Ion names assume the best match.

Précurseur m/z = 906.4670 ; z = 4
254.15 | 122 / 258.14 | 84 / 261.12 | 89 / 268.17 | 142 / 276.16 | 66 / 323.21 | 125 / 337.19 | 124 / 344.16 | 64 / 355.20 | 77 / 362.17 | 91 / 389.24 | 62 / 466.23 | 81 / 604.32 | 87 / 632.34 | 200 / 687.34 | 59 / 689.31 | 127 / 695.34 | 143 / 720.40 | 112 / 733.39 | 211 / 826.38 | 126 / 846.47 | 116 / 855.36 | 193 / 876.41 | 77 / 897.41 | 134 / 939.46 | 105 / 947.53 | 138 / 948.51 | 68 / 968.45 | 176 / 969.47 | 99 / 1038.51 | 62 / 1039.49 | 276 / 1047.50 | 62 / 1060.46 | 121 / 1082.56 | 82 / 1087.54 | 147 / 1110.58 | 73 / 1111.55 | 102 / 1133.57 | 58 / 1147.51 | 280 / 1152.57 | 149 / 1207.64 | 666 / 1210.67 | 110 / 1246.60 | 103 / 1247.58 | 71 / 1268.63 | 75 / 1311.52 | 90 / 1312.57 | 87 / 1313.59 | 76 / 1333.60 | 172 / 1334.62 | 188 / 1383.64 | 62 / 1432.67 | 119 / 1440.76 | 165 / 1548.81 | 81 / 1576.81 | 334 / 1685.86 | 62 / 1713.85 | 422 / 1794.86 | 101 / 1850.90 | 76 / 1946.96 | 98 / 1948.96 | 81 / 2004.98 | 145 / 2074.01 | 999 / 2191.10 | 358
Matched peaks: 276.16 -> y2, 389.24 -> y3, 632.34 -> y5, 733.39 -> y6, 846.47 -> y7, 947.53 -> y8, 1110.58 -> y9, 1207.64 -> y10, 604.32 -> y10 2+, 323.21 -> b3, 258.14 -> y2-H2O
Proposed peptide: PKPPKPGHVEAHFELHHYAGSVPYTITGWLEK (0.90)
Modifications: none
Molecular formula: C171H248N44O44
Error: -3.6 ppm
Cleavages seen: 9 of 31
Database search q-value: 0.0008

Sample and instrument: Organism(s): Schistosoma mansoni. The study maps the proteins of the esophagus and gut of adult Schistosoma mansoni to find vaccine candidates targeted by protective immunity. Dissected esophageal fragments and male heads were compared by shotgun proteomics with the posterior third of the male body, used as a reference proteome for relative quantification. The sample: material: male posterior third (back end); time: adult, 45 days after mouse infection; sex: male. Proteolytic enzyme: trypsin.